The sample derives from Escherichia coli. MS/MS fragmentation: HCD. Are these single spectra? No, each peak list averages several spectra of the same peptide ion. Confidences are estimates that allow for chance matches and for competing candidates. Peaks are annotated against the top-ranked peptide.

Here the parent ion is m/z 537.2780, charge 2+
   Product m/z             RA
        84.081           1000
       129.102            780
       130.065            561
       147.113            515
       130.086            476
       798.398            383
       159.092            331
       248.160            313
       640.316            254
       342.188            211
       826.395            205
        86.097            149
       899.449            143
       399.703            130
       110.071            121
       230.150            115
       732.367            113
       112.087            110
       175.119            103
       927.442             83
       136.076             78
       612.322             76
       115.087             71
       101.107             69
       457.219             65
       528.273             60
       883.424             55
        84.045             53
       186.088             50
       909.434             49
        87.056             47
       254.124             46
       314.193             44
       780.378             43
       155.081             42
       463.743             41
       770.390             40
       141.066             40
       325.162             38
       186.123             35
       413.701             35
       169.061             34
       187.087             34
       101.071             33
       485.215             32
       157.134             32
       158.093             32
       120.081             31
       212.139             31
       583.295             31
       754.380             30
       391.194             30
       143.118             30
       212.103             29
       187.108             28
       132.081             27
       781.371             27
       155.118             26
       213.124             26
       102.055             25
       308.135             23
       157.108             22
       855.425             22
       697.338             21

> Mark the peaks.
y1 at 147.113 | y2 at 248.160 | y7 at 732.367 | b2 at 186.088 | b3 at 342.188 | b6 at 583.295 | b7 at 640.316 | b8 at 826.395 | b8^2+ at 413.701 | b9 at 927.442 | y1-H2O at 129.102 | y1-NH3 at 130.086 | y2-H2O at 230.150 | b2-NH3 at 169.061 | b3-NH3 at 325.162 | b9-H2O at 909.434 | a2 at 158.093 | a3 at 314.193 | a7 at 612.322 | a8 at 798.398 | a9 at 899.449 | parent-H2O^2+ at 528.273 | internal PGSGW at 485.215 | imm. K-NH3 at 84.081 | imm. N at 87.056 | imm. K at 101.107 | imm. R-NH3 at 112.087 | imm. W at 159.092

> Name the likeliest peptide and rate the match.
ANRPGSGWTK, probability 99%

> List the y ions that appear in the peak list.
y1, y2 and y7.

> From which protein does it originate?
Phosphatidylglycerol--prolipoprotein diacylglyceryl transferase (lgt, P60955), residues 45 to 54.